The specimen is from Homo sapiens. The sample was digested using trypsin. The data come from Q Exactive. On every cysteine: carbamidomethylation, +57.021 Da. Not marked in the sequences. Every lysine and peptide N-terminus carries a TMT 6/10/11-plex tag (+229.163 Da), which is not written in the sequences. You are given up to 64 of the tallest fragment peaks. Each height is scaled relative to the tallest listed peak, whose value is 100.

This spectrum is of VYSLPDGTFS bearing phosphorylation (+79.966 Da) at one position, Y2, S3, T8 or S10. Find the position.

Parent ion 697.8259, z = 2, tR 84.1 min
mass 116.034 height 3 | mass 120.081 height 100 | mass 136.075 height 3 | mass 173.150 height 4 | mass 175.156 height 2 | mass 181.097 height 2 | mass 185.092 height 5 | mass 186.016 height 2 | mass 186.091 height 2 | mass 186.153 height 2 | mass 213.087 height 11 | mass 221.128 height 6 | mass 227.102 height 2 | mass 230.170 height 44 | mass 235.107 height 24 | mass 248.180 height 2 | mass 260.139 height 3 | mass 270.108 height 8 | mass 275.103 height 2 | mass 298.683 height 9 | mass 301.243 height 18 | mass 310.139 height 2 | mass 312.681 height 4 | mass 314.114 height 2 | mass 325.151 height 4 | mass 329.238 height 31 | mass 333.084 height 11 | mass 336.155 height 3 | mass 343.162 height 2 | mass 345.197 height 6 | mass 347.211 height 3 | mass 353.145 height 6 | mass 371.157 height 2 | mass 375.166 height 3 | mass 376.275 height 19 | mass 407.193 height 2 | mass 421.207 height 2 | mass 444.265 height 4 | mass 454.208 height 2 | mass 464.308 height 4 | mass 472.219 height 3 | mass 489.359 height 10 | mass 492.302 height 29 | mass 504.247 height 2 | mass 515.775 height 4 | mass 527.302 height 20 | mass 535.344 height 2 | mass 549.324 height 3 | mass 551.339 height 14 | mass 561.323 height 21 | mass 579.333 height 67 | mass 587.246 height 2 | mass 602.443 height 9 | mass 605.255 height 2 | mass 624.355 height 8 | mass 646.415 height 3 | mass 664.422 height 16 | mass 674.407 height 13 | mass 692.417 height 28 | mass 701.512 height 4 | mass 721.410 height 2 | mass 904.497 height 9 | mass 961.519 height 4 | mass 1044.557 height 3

It is on S10, making the peptide VYSLPDGTFS[+79.9663]. Looking at y1 at 186.016 and y2 at 333.084, the match is with S10, not with T8. A fit to y2 at 333.084, b3 at 579.333 and b4 at 692.417 is obtained with S10 and not with S3. S10, not Y2, is consistent with b2 at 492.302, b3 at 579.333 and b4 at 692.417.

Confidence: almost certain
Fragment assignments: F immonium at 120.081, b3 at 579.333, tag ion at 230.170, b1 at 329.238, b2 at 492.302, b4 at 692.417, y2-H3PO4 at 235.107, b3-H2O at 561.323, a1 at 301.243, a4 at 664.422, a3 at 551.339, b4-H2O at 674.407, PD internal at 213.087, y2 at 333.084, b6 at 904.497, PDG internal at 270.108, PD-CO internal at 185.092, b7 at 961.519, a2 at 464.308, y3-H3PO4 at 336.155, b8-H2O at 1044.557, Y immonium at 136.075, y1 at 186.016, PDGT internal at 371.157, y6-H3PO4 at 605.255